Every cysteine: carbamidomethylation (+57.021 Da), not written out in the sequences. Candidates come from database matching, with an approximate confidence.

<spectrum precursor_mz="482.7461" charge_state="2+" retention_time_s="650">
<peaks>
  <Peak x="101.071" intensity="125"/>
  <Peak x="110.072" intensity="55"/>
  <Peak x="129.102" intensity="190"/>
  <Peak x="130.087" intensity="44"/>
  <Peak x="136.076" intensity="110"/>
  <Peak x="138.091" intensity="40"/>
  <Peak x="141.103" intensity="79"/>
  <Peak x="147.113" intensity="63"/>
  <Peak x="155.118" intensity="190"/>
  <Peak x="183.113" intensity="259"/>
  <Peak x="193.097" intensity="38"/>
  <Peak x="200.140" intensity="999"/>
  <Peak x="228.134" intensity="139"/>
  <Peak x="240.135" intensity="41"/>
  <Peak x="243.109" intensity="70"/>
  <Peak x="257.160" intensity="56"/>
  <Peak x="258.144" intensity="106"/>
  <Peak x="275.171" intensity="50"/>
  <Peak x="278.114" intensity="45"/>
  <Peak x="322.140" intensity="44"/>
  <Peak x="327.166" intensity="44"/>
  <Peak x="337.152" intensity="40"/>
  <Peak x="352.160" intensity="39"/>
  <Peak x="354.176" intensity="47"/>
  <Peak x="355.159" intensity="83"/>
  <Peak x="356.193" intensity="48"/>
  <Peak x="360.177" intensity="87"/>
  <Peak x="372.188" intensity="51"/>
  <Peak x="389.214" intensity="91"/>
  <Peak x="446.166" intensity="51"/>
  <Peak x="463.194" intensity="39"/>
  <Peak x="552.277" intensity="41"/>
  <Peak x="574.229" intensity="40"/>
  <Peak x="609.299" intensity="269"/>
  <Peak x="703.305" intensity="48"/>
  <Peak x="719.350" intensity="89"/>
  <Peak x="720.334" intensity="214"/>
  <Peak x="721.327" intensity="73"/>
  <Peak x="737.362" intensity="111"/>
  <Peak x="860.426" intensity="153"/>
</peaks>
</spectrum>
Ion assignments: a2 (200.140), y5 (609.299), y6-NH3 (720.334), y1-H2O (129.102), b2 (228.134), Imm-Q (101.071), y6 (737.362), Imm-Y (136.076), y2-NH3 (258.144), y3 (389.214), internal-NQ (243.109), y1 (147.113), y2-H2O (257.160), y3-NH3 (372.188), y2 (275.171), b3 (356.193), internal-YN (278.114), y1-NH3 (130.087), y4 (552.277), internal-QGYN (463.194)
Match: NLQGYNQK
How sure: 99%
Next best: nothing close
Molecular formula: C41H65N13O14
Monoisotopic mass: 963.4774 Da
Precursor error: +0.3 ppm
Share of listed intensity explained: 65%
Cleavages seen: 6 of 7
Source protein: Glutathione S-transferase A (GSTA, B9EM96)
Location: 27-34
Taxon: Salmo salar
Measured neutral mass: 963.478 Da
Residues the ladder does not order: N1-L2

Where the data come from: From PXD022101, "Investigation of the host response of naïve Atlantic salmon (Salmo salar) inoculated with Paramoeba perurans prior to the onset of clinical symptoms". Species sampled: Salmo salar. Recorded for this sample: material: blood serum. Proteins were digested with trypsin. MS2 spectra: HCD, acquired on Q Exactive.